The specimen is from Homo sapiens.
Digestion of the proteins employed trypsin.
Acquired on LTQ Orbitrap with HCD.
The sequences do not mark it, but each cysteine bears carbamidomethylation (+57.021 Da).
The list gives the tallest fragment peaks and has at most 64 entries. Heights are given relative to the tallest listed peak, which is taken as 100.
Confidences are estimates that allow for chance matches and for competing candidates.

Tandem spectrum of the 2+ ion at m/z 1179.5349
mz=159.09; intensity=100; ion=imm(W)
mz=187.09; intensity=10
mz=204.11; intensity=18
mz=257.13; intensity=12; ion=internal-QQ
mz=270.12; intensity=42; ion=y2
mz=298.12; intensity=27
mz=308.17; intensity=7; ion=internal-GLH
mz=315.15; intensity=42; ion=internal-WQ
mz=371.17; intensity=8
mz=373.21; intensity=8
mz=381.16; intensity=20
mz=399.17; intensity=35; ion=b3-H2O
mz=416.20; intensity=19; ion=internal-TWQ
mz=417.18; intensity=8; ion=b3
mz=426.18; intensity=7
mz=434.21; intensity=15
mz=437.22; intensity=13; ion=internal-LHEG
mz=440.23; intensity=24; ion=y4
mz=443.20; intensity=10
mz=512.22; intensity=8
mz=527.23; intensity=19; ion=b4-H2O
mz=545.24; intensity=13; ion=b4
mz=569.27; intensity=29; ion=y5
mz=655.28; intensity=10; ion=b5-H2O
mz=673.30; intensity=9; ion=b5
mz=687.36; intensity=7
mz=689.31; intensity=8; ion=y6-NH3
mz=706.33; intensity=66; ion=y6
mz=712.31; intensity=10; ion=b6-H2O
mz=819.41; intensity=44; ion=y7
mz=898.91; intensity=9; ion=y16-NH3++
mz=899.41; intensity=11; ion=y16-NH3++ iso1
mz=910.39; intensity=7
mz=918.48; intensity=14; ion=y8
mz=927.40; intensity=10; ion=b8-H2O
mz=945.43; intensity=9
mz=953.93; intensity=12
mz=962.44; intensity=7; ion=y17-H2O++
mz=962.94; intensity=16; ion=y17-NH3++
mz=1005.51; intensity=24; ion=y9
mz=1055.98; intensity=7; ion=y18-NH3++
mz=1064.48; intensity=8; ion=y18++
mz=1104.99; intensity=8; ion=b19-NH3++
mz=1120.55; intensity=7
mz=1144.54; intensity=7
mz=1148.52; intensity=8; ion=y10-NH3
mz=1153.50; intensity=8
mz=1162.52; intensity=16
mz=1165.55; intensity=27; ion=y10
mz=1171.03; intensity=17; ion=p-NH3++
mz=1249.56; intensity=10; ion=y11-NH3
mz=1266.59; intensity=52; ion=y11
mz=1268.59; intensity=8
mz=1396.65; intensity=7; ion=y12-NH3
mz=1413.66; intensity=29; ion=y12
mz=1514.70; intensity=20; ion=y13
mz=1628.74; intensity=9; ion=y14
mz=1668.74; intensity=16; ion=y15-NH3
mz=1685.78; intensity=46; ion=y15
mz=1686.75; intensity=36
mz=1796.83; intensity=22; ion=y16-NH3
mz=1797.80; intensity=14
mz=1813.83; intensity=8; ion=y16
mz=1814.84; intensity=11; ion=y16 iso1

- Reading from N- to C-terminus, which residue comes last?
  Asparagine, i.e. N.

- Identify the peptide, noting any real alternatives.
  1. ETWQQGNTFTCSVLHEGLHN, probability 99%

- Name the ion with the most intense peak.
  Ion: imm(W). m/z: 159.09. Corresponds to the immonium ion of tryptophan.

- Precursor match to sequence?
  The error is +2.4 ppm, given a calculated m/z of 1179.5320.